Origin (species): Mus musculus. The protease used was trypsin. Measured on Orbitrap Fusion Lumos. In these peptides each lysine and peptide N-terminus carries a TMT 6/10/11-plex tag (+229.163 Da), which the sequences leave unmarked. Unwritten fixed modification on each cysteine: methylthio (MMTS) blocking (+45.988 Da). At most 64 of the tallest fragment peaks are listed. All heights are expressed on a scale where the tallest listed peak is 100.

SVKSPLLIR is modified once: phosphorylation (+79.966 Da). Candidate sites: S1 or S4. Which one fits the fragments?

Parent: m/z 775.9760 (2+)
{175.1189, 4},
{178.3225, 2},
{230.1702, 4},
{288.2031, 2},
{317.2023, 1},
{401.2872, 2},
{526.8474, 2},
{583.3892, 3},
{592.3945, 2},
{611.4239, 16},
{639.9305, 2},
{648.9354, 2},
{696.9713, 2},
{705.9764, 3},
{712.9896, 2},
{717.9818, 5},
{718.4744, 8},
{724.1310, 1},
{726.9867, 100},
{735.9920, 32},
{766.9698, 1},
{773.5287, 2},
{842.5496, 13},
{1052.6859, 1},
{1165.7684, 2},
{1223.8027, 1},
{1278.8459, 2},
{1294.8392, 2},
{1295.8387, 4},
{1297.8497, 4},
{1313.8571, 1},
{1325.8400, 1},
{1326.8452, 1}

The site is S4, that is, SVKS[Phospho]PLLIR. Modification at S4 explains b1 at 317.2023 and b3 at 773.5287; modification at S1 does not.

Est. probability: 0.99
Annotation: y1 at 175.12; cleaved tag at 230.17; y2 at 288.20; b1 at 317.20; y3 at 401.29; b6-98^2 at 526.85; b7-98^2 at 583.39; y5 at 611.42; b8-98^2 at 639.93; prec-98^2 at 726.99; prec-18^2 at 766.97; b3 at 773.53; b4-98 at 842.55; b6-98 at 1052.69; b7-98 at 1165.77; b8-98 at 1278.85